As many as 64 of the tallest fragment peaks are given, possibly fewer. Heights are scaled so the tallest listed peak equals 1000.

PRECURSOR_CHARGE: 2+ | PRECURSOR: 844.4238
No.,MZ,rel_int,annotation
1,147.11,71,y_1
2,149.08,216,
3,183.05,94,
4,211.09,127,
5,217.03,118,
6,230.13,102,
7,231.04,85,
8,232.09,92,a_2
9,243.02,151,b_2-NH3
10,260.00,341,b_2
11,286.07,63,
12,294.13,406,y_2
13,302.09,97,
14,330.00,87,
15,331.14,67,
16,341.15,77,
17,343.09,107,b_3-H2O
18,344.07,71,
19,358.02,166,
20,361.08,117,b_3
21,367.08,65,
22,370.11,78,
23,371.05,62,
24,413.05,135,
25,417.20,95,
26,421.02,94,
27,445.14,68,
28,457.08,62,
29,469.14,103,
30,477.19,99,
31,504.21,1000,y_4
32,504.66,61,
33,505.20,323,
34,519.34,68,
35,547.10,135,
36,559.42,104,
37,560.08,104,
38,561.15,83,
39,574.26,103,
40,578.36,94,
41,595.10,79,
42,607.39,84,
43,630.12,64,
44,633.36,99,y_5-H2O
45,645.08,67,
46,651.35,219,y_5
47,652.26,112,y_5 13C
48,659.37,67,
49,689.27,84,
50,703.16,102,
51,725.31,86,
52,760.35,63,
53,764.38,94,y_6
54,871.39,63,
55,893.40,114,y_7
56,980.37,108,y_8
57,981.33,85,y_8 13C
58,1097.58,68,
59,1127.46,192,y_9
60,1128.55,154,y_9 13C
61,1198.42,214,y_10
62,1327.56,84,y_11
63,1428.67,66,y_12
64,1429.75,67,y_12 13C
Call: MQTEAFSELFPLFK (prob. 99%)
Chemical formula: C80H118N16O22S
Calculated monoisotopic mass: 1686.8327 Da
Error: +0.2 ppm
Matched intensity: 49%
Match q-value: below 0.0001
Protein's organism: Trichodesmium erythraeum
Order not fixed by the main ion series: M1-Q2, P11-L12

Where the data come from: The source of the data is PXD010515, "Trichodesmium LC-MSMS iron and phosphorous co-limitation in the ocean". Sample origin: Trichodesmium erythraeum IMS101. Conditions of this sample: strain: IMS101. Proteins were digested with trypsin. Note that the instrument was Orbitrap Fusion. Fragments were measured at unit resolution, so match them within 0.5 m/z.